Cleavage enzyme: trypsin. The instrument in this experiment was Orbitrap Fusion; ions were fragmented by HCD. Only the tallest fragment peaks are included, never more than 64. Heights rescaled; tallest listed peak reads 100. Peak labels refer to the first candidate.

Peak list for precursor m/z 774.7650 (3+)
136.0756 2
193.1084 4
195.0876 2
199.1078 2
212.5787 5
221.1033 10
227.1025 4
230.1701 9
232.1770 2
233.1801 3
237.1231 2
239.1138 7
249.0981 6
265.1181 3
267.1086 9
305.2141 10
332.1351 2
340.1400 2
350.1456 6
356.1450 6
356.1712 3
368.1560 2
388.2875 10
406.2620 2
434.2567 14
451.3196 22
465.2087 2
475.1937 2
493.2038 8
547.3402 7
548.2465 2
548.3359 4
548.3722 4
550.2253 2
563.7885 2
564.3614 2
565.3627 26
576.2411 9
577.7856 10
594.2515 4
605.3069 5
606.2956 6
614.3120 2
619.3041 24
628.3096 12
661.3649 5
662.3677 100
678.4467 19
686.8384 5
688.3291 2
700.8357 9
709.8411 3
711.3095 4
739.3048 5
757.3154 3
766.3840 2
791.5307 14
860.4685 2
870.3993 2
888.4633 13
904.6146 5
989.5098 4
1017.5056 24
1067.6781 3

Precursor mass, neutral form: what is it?
2321.273 Da; that is (m/z − 1.00728) times 3.

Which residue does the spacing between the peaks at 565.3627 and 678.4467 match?
Gap 113.0840: leucine or isoleucine (L/I), residue mass 113.0841.

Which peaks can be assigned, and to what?
451.3196 -> y1; 565.3627 -> y2; 678.4467 -> y3; 791.5307 -> y4; 904.6146 -> y5; 1067.6781 -> y6; 434.2567 -> b1; 547.3402 -> b2; 662.3677 -> b3; 888.4633 -> b5; 1017.5056 -> b6; 577.7856 -> b7^2; 628.3096 -> b8^2; 709.8411 -> b9^2; 766.3840 -> b10^2; 548.3359 -> y2-NH3; 619.3041 -> b8-H2O^2; 700.8357 -> b9-H2O^2; 406.2620 -> a1; 860.4685 -> a5; 989.5098 -> a6; 199.1078 -> int. PE-CO; 221.1033 -> int. HT-H2O; 227.1025 -> int. PE; 237.1231 -> int. TY-CO; 239.1138 -> int. HT; 249.0981 -> int. EH-H2O; 265.1181 -> int. TY; 267.1086 -> int. EH; 350.1456 -> int. EHT-H2O; 356.1450 -> int. PEE; 368.1560 -> int. EHT; 493.2038 -> int. PEEH; 594.2515 -> int. PEEHT; 757.3154 -> int. PEEHTY; 136.0756 -> immonium Y; 305.2141 -> tag ion

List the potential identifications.
(tmtpro)-ELDPEEHTYILLNK(tmtpro)
How sure: 0.99

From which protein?
Melanoma-associated antigen E1 (Magee1, A1A5P9), residues 526 to 539.

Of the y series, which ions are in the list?
y1, y2, y3, y4, y5 and y6.

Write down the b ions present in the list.
b1, b2, b3, b5, b6, b7, b8, b9 and b10.